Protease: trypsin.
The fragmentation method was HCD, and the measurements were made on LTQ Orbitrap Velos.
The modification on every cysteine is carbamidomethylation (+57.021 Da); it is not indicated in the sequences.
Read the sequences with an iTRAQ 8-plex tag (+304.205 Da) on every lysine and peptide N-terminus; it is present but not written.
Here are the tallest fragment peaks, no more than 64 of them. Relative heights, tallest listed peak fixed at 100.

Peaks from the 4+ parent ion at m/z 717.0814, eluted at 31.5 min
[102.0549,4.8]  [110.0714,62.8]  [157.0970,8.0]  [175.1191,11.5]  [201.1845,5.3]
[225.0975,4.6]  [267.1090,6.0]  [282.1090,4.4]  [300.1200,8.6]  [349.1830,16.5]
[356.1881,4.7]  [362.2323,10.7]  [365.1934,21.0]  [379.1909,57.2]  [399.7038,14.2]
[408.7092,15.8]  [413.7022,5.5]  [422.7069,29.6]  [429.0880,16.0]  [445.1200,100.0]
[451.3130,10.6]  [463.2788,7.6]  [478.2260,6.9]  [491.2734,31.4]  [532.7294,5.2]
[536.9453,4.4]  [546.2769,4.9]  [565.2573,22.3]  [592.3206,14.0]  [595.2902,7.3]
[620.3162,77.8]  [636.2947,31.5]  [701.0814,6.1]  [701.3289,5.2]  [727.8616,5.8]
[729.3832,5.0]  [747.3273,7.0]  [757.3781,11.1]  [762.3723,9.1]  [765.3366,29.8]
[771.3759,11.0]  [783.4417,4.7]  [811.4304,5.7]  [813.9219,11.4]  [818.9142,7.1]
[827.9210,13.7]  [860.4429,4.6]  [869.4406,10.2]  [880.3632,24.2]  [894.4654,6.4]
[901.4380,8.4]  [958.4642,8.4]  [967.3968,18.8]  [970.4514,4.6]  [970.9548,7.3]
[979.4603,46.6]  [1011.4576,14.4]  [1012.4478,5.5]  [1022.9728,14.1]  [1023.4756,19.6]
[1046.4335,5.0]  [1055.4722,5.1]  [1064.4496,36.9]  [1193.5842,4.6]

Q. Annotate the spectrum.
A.
175.1191,y1
349.1830,y3
478.2260,y4
565.2573,y5
636.2947,y6
765.3366,y7
880.3632,y8
967.3968,y9
1064.4496,y10
532.7294,y10^2
1011.4576,y18^2
362.2323,b1
491.2734,b2
620.3162,b3
757.3781,b4
379.1909,b4^2
422.7069,b5^2
727.8616,b10^2
771.3759,b11^2
827.9210,b12^2
901.4380,b13^2
747.3273,y7-H2O
1046.4335,y10-H2O
979.4603,y18-CH4SO^2
413.7022,b5-H2O^2
762.3723,b11-H2O^2
818.9142,b12-H2O^2
463.2788,a2
729.3832,a4
701.0814,p-CH4SO^4
225.0975,HS internal
267.1090,EH internal
282.1090,PSD-H2O internal
300.1200,PSD internal
102.0549,Imm-E
110.0714,Imm-H
701.3289,p-CH4SO^4 13C

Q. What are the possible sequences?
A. GEEHSPLERDSLM[Oxidation]PSDEASESSR - secure, 99%

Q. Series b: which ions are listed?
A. b1, b2, b3, b4, b5, b10, b11, b12 and b13.

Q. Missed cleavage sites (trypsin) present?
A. Missed sites: 1, after R9.

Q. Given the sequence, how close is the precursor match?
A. theoretical_mz=717.0832; error=-2.5 ppm.